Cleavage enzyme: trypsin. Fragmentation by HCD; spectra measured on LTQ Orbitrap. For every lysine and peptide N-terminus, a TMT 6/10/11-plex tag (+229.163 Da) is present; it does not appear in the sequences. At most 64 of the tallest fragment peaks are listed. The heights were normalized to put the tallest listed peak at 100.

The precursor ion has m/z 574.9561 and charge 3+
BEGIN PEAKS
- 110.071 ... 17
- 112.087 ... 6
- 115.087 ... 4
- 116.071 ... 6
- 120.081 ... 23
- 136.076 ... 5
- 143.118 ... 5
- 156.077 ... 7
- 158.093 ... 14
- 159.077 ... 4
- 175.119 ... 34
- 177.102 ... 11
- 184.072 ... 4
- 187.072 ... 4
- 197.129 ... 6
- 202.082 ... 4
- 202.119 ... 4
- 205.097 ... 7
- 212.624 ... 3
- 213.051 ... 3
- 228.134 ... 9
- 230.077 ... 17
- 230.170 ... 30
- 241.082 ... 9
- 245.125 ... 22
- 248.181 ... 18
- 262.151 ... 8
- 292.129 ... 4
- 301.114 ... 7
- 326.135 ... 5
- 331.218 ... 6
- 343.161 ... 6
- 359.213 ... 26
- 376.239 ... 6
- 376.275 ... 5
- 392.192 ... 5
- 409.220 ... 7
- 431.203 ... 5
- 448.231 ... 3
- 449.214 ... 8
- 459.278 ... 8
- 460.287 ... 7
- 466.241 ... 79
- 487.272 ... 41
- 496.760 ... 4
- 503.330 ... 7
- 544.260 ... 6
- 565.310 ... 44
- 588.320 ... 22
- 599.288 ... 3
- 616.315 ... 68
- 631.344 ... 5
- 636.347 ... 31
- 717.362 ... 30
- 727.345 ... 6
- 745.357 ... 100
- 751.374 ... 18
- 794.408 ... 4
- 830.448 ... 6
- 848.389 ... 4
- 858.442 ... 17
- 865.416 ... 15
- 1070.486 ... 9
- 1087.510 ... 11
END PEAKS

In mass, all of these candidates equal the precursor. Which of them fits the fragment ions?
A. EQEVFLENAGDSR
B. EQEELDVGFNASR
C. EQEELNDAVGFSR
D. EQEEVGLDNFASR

C, i.e. EQEELNDAVGFSR. Counting the matched b and y ions gives 6 for A, 8 for B, 14 for C and 6 for D.

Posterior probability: 99%
Identified fragments: 745.357 -> b4; 466.241 -> y4; 616.315 -> b3; 565.310 -> y5; 487.272 -> b2; 175.119 -> y1; 636.347 -> y6; 717.362 -> a4; 230.170 -> cleaved tag; 359.213 -> b1; 120.081 -> immonium F; 588.320 -> a3; 245.125 -> y2-17; 751.374 -> y7; 858.442 -> b5; 230.077 -> int(ND); 865.416 -> y8; 158.093 -> y1-17; 177.102 -> int(GF-28); 1087.510 -> b7; 228.134 -> int(LN); 1070.486 -> b7-17; 449.214 -> y4-17; 459.278 -> a2; 262.151 -> y2; 301.114 -> int(NDA); 409.220 -> y3; 205.097 -> int(GF); 830.448 -> a5; 343.161 -> int(LND); 331.218 -> a1; 727.345 -> b4-18; 112.087 -> immonium R-17; 392.192 -> y3-17; 848.389 -> y8-17; 292.129 -> int(GFS); 202.082 -> int(ND-28); 159.077 -> int(DA-28); 187.072 -> int(DA); 599.288 -> b3-17; 448.231 -> y4-18